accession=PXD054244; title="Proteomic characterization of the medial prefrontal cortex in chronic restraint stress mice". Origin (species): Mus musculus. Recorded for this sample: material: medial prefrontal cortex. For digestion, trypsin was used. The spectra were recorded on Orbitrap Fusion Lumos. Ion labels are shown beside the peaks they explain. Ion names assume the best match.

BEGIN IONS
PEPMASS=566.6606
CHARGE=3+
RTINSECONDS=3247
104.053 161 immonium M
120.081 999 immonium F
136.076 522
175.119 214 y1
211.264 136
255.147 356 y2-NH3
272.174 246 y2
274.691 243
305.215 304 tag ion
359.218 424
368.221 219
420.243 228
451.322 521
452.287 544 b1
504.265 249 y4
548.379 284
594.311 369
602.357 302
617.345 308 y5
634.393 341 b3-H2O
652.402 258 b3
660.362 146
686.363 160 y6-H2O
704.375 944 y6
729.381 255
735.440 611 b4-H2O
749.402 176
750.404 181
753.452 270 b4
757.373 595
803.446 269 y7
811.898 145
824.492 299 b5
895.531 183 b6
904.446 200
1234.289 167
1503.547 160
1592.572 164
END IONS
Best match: (+304.21)-FLSTAAVSLMTPR [99%]
Molecular formula: C70[13C]7H129N17[15N]2O21S; Error: +5.5 ppm; Intensity explained: 55%; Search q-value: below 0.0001; Species: Mus musculus; Neutral mass: 1696.960 Da; Residues whose order the peaks leave open: L2-S3, M10-T11